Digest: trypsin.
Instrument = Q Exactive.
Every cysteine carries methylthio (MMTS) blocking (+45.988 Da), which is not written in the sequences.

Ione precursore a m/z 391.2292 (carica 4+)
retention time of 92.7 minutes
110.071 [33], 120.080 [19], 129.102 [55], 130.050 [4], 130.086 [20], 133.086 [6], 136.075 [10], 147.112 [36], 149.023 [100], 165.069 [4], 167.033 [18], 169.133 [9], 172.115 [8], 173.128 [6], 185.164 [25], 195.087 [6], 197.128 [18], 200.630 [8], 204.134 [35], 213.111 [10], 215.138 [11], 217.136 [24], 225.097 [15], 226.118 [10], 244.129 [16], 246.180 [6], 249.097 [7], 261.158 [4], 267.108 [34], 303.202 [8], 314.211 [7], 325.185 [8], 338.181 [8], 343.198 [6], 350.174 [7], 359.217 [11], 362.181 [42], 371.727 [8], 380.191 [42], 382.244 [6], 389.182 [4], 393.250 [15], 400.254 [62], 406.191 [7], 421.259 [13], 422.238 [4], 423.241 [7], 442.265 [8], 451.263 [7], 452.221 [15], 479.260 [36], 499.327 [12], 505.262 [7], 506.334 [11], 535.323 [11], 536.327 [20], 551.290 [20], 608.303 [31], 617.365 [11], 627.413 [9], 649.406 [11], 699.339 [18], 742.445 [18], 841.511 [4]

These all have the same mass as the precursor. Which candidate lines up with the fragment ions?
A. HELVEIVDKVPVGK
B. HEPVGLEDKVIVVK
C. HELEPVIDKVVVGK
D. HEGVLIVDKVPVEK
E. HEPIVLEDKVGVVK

A, that is, HELVEIVDKVPVGK. Ion matches (b and y): 16 for A, 5 for B, 5 for C, 3 for D and 5 for E.

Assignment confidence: 0.99
Annotation:
y1: 147.112
y2: 204.134
y3: 303.202
y4: 400.254
y4²⁺: 200.630
y5: 499.327
y6: 627.413
y6²⁺: 314.211
y7: 742.445
y7²⁺: 371.727
y8: 841.511
y8²⁺: 421.259
b2: 267.108
b3: 380.191
b4: 479.260
b5: 608.303
y1-H2O: 129.102
y1-NH3: 130.086
y4-H2O: 382.244
b2-H2O: 249.097
b3-H2O: 362.181
a4: 451.263
internal VP-CO: 169.133
internal VP: 197.128
internal DK: 244.129
internal VDK: 343.198
internal VDKV: 442.265
Imm-H: 110.071